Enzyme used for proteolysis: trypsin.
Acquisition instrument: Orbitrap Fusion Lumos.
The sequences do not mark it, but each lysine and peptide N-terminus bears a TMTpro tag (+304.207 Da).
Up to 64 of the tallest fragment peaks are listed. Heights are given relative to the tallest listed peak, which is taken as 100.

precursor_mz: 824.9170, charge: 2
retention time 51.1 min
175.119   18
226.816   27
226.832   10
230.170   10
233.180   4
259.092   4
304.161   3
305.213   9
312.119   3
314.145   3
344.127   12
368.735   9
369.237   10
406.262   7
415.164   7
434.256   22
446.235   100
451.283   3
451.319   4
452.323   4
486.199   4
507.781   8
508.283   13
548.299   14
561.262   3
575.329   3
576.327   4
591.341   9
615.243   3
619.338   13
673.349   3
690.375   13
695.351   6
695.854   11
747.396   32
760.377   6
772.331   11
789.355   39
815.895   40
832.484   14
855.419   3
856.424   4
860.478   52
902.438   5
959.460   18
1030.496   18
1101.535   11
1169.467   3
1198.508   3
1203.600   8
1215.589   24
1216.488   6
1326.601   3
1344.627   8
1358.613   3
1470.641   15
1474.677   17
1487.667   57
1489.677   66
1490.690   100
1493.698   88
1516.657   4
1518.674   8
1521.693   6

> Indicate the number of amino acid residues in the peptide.
It contains 13 residues.

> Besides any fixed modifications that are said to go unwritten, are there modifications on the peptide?
None to report.

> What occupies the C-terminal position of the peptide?
The residue is arginine (R).

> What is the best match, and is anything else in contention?
ENAAGIPMDAAER (99%)

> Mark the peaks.
175.119: y(1); 304.161: y(2); 305.213: cleaved tag; 314.145: int(NAAG); 344.127: int(PMD); 406.262: a(1); 415.164: int(PMDA); 434.256: b(1); 446.235: y(4); 486.199: int(PMDAA); 548.299: b(2); 561.262: y(5); 591.341: a(3); 615.243: int(PMDAAE); 619.338: b(3); 673.349: b(4)-NH3; 690.375: b(4); 747.396: b(5); 772.331: y(7)-NH3; 789.355: y(7); 832.484: a(6); 860.478: b(6); 902.438: y(8); 959.460: y(9); 1030.496: y(10); 1101.535: y(11); 1203.600: b(9)